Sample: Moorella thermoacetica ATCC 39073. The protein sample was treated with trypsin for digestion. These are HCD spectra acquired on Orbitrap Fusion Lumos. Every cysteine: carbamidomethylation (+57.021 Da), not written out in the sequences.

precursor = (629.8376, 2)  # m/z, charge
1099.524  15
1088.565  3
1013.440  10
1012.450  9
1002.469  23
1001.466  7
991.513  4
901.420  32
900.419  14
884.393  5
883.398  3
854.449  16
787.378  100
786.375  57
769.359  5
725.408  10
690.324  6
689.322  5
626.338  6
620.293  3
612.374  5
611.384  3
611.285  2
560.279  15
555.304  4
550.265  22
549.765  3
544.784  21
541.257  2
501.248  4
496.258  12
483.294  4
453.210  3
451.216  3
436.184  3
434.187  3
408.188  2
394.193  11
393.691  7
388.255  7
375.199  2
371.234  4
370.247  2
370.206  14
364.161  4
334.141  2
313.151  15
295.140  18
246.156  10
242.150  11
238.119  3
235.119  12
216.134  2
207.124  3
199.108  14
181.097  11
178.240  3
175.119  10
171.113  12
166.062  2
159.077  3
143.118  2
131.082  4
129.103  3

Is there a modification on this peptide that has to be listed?
No reportable modification.

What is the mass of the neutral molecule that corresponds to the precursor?
Mass (neutral) 1257.661 Da, computed as (m/z − 1.00728) × 2.

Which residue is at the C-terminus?
R, that is, arginine.

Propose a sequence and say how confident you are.
GIPHEVAHGSVR - near certain, 99%

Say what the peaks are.
143.118 [a2] | 171.113 [b2] | 175.119 [y1] | 496.258 [y9²⁺] | 544.784 [y10²⁺] | 555.304 [y5] | 626.338 [y6] | 725.408 [y7] | 854.449 [y8] | 991.513 [y9] | 1088.565 [y10]

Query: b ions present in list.
b2.

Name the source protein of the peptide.
Cysteine desulfurase IscS (iscS, Q2RHY5), residues 341 to 352; the same sequence is also encoded elsewhere (other genes: 2).

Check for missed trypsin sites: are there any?
No missed cleavages.